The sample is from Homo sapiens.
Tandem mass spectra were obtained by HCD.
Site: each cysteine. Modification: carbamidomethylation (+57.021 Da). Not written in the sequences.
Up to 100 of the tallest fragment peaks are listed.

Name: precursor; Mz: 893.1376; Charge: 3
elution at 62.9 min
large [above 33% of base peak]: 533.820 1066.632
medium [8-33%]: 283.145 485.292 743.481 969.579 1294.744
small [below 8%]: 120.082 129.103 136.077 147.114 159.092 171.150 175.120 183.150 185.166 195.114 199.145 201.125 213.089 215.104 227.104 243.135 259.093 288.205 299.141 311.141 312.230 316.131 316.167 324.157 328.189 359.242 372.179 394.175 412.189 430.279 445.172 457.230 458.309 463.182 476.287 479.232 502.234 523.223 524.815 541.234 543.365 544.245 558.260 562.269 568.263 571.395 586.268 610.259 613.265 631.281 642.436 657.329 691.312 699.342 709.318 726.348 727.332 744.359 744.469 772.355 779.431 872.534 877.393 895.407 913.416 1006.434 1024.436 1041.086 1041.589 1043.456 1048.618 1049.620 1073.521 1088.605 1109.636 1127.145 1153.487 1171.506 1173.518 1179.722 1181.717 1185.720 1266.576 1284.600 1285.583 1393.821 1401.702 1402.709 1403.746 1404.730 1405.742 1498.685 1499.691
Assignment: FYTESVWEELVDLPPETVLAALR (prob. 0.99)
Protein: Probable methyltransferase-like protein 25 (METTL25, Q8N6Q8) | Organism: Homo sapiens | Order taken from the database: F1-Y2, S5-V6
Peak annotations: y1 = 175.120 | y2 = 288.205 | y3 = 359.242 | y4 = 430.279 | y5 = 543.365 | y6 = 642.436 | y7 = 743.481 | y8 = 872.534 | y9 = 969.579 | y9^2+ = 485.292 | y10 = 1066.632 | y10^2+ = 533.820 | y11 = 1179.722 | y12 = 1294.744 | y13 = 1393.821 | b2 = 311.141 | b3 = 412.189 | b4 = 541.234 | b6 = 727.332 | b7 = 913.416 | b9 = 1171.506 | b12 = 1498.685 | y9-H2O^2+ = 476.287 | y10-H2O = 1048.618 | y10-H2O^2+ = 524.815 | b3-H2O = 394.175 | b4-H2O = 523.223 | b5-H2O = 610.259 | b6-H2O = 709.318 | b7-H2O = 895.407 | b9-H2O = 1153.487 | b10-H2O = 1266.576 | a2 = 283.145 | a6 = 699.342 | internal PP = 195.114 | internal TV = 201.125 | internal VD = 215.104 | internal PE = 227.104 | internal EL = 243.135 | internal EE = 259.093 | internal WE = 316.131 | internal PPE = 324.157 | internal LVD = 328.189 | internal EEL = 372.179 | internal WEE = 445.172 | internal ELVD = 457.230 | internal ESVW = 502.234 | internal VWEE = 544.245 | internal WEEL = 558.260 | imm F = 120.082 | imm Y = 136.077 | imm W = 159.092